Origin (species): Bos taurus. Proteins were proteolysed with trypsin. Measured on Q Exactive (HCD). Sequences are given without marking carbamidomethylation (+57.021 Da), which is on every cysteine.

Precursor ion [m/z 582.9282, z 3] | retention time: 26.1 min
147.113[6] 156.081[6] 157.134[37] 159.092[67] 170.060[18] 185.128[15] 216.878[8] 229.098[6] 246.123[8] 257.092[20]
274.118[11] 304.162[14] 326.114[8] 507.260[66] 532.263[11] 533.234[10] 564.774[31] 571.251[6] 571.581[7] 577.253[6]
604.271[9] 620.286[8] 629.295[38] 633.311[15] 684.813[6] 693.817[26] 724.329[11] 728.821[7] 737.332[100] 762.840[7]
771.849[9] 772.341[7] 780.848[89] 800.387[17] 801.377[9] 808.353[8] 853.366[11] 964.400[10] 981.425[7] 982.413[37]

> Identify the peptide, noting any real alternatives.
{"WSSEEDGRPVAGGDRE": "secure, 99%"}

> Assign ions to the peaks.
imm(W) at 159.092 | a2 at 246.123 | b2 at 274.118 | y2 at 304.162 | y10^2 at 507.260 | y5 at 533.234 | y11^2 at 564.774 | p-NH3^3 at 577.253 | y6 at 604.271 | y12-H2O^2 at 620.286 | y12^2 at 629.295 | y13-H2O^2 at 684.813 | y13^2 at 693.817 | y14-NH3^2 at 728.821 | y14^2 at 737.332 | y15-H2O^2 at 771.849 | y15-NH3^2 at 772.341 | y15^2 at 780.848 | y8 at 800.387

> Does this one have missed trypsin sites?
Missed after R15; count 1.

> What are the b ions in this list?
b2.

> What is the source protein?
Insulin-like 3 (INSL3, O77801), residues 51 to 66.

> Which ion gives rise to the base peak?
The signal at m/z 737.332 corresponds to y14^2, namely the last 14 residues (SEEDGRPVAGGDRE), charge 2+.